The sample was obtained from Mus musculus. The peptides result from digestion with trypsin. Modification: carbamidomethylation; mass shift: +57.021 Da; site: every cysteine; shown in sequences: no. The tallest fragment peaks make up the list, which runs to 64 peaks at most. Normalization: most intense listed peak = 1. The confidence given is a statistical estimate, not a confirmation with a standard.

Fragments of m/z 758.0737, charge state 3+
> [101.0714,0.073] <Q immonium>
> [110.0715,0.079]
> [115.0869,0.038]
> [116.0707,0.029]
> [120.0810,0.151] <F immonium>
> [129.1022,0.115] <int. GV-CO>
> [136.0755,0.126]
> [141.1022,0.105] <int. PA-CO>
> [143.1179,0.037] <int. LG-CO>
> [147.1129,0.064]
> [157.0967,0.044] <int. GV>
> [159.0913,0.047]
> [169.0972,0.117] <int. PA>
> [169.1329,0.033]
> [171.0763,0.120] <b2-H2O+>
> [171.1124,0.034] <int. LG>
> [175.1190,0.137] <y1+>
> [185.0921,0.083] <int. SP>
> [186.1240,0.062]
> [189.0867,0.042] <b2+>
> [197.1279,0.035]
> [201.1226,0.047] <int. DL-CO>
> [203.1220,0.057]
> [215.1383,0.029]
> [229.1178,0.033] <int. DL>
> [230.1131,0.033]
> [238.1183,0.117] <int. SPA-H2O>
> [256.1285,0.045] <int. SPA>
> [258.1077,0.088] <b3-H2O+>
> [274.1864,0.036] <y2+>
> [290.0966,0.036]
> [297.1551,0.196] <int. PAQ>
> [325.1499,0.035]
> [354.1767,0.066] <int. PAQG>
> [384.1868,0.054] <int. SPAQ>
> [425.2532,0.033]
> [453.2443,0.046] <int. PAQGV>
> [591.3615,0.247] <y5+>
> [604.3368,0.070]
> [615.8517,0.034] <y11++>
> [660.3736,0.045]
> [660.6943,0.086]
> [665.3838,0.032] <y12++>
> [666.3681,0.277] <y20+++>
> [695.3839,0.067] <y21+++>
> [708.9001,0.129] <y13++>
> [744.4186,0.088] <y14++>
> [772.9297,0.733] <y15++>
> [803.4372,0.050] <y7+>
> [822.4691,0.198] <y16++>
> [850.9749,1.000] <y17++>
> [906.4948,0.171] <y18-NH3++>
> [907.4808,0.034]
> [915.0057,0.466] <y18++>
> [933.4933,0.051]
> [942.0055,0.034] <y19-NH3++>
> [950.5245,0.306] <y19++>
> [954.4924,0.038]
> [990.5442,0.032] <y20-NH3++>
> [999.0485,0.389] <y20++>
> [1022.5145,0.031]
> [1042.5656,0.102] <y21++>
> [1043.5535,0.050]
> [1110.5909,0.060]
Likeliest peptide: TSSPAQGVGASVSALRPDLGFVR, firm, 99%
Chemical formula: C98H162N30O32 | Calculated mass: 2271.1971 Da | Precursor error: +0.9 ppm | Intensity explained: 84% | Protein's organism: Mus musculus | Observed mass: 2271.199 Da | Order taken from the database: T1-S2, S13-R16, P17-D18, L19-F21